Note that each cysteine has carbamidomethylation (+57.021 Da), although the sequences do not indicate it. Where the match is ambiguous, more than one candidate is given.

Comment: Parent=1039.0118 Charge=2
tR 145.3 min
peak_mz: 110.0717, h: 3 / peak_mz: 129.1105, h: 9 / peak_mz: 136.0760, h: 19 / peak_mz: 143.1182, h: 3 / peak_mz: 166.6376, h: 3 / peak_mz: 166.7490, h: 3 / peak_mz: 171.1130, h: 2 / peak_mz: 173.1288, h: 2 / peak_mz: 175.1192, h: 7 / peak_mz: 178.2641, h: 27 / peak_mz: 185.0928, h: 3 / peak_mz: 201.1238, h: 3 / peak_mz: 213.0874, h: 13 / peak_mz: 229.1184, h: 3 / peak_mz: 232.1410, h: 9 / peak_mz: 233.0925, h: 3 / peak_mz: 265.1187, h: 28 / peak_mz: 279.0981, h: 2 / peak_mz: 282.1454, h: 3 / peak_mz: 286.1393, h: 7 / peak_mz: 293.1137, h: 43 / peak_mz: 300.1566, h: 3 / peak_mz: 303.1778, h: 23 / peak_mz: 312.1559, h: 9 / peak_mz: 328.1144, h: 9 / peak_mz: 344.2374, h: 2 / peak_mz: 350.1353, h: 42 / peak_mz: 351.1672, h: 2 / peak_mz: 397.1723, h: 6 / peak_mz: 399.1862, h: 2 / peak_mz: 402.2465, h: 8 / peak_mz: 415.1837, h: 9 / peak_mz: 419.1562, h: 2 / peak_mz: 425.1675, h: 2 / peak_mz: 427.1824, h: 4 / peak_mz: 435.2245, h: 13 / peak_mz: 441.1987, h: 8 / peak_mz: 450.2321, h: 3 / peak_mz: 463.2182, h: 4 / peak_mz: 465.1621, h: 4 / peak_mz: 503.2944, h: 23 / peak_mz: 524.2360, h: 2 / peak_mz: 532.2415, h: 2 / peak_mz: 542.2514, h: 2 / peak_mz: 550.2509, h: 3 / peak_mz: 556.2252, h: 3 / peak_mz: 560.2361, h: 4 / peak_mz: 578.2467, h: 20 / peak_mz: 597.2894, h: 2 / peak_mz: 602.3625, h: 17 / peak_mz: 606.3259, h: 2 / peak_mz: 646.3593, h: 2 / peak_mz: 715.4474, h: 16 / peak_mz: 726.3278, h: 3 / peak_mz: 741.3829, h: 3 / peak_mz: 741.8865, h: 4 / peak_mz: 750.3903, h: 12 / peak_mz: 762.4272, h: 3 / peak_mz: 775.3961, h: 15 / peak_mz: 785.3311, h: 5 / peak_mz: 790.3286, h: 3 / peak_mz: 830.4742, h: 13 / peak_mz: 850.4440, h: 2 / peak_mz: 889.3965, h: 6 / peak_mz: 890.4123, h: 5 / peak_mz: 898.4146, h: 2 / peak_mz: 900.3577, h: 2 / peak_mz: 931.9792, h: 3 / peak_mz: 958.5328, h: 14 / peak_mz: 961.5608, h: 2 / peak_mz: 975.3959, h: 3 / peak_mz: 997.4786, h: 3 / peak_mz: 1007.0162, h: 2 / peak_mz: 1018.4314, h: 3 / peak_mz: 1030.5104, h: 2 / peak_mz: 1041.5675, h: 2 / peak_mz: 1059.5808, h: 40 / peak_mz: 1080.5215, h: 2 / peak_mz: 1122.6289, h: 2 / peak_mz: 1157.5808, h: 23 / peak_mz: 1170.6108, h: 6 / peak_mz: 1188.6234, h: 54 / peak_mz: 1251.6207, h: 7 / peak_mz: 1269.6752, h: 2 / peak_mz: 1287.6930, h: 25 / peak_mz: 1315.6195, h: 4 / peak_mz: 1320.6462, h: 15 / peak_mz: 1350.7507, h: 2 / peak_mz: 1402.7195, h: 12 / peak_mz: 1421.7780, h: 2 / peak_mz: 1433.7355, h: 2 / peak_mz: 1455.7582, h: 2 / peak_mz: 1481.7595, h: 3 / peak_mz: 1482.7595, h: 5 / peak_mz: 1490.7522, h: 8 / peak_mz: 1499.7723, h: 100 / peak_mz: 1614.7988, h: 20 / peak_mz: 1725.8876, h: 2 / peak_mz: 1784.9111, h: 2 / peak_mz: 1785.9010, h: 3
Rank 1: YEGLDPDVETQDIVTVAGR
Probability: 99%
Modified residues: none | Backbone bonds with an ion: 17 of 18 | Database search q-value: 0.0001 | Precursor neutral mass: 2076.009 Da | Residues the ladder does not order: Y1-E2
What each peak is: 136.0760 Y immonium, 143.1182 internal GL-CO, 171.1130 internal GL, 173.1288 internal VT-CO, 175.1192 y1, 185.0928 internal DP-CO, 201.1238 internal VT, 213.0874 internal DP, 229.1184 internal LD, 232.1410 y2, 265.1187 a2, 282.1454 internal EGL-H2O, 286.1393 internal GLD, 293.1137 b2, 300.1566 internal EGL, 303.1778 y3, 312.1559 internal PDV, 328.1144 internal DPD, 350.1353 b3, 402.2465 y4, 415.1837 internal EGLD, 427.1824 internal DPDV, 435.2245 a4, 441.1987 internal LDPD, 463.2182 b4, 503.2944 y5, 550.2509 a5, 560.2361 b5-H2O, 578.2467 b5, 602.3625 y6, 715.4474 y7, 741.3829 y14-H2O^2+, 741.8865 y14-H2O^2+ M+1, 750.3903 y14^2+, 790.3286 b7, 830.4742 y8, 889.3965 b8, 958.5328 y9, 1018.4314 b9, 1041.5675 y10-H2O, 1059.5808 y10, 1170.6108 y11-H2O, 1188.6234 y11, 1269.6752 y12-H2O, 1287.6930 y12, 1402.7195 y13, 1481.7595 y14-H2O, 1482.7595 y14-H2O M+1, 1499.7723 y14, 1614.7988 y15, 1784.9111 y17, 1785.9010 y17 M+1

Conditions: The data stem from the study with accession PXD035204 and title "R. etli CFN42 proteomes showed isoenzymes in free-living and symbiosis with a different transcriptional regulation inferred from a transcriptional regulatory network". Material from Rhizobium etli CFN 42 was analysed. Sample conditions: strain: CFN42; material: free-living cells; setting: free-living culture; time: 6 h growth; medium: minimal medium with ammonium chloride and succinate. Digestion enzyme: trypsin. Setup: LTQ, HCD.